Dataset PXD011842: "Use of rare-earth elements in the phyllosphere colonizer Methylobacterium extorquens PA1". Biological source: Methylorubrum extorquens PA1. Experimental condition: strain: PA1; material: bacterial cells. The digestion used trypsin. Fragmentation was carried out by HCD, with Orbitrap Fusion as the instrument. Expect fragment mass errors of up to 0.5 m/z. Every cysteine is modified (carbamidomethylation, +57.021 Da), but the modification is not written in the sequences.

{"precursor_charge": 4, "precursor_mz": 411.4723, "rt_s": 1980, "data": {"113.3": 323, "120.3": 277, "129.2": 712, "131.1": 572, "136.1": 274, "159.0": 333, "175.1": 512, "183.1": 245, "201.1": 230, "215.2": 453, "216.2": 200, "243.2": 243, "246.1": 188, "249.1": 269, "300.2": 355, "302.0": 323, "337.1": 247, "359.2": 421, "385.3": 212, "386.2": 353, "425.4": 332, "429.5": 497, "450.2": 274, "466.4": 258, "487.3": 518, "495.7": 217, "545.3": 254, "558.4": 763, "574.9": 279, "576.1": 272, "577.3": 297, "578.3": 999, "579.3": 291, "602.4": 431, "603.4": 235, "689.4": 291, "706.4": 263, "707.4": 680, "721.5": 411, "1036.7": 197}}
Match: GTAQHIADKYAQLAR
ID confidence: 99%
Runners-up: none found
Elemental formula: C71H115N23O22
Explained intensity: 41%
Explained peaks:
131.1  a2+
136.1  immonium Y
159.0  b2+
175.1  y1+
246.1  y2+
359.2  y3+
425.4  y7++
429.5  y11+++
487.3  y4+
495.7  y13+++
558.4  y5+
574.9  y10++
707.4  y12++
721.5  y6+